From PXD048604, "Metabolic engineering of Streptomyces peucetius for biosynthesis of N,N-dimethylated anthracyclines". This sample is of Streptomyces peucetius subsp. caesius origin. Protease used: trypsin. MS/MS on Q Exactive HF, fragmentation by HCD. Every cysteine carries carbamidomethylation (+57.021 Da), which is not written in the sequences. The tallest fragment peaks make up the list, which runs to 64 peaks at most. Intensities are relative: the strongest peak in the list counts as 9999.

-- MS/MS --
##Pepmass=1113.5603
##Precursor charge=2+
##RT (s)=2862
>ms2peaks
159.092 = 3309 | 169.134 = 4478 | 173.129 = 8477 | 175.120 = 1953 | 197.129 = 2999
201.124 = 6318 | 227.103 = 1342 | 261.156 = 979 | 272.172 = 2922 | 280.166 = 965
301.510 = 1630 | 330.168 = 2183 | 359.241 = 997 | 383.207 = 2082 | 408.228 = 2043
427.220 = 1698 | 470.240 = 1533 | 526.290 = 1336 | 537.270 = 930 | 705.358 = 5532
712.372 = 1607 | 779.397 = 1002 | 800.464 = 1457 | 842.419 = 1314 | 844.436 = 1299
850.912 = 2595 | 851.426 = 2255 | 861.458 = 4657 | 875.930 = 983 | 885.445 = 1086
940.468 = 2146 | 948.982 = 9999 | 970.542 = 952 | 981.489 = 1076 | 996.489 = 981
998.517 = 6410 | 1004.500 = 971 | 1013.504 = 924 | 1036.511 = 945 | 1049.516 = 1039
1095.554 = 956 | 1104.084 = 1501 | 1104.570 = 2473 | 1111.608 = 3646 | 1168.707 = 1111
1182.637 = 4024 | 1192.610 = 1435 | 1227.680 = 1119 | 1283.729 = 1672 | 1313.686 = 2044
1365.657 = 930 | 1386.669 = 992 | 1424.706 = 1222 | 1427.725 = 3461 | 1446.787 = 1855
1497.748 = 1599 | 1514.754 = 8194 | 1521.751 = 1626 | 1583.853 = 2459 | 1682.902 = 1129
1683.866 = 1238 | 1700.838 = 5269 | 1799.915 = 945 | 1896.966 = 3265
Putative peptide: SLEPVWSNMALHRPAEFNK
Confidence: almost certain
Monoisotopic mass: 2225.1052 Da
Cleavages seen: 15 of 18
Precursor neutral mass: 2225.106 Da
Fragment matches: 159.092: immonium W, 169.134: internal-PV-CO, 173.129: a2, 197.129: internal-PV, 201.124: b2, 227.103: internal-EP, 261.156: y2, 330.168: b3, 383.207: internal-PVW, 408.228: y3, 427.220: b4, 470.240: internal-PVWS, 526.290: b5, 537.270: y4, 705.358: y6, 712.372: b6, 842.419: y14-NH3++, 844.436: y7-NH3, 850.912: y14++, 861.458: y7, 940.468: y16-NH3++, 948.982: y16++, 981.489: y8-NH3, 998.517: y8, 1004.500: y17-H2O++, 1013.504: y17++, 1104.570: precursor-H2O++, 1111.608: y9, 1182.637: y10, 1313.686: y11, 1365.657: b12, 1427.725: y12, 1497.748: y13-NH3, 1514.754: y13, 1521.751: b13, 1700.838: y14, 1799.915: y15, 1896.966: y16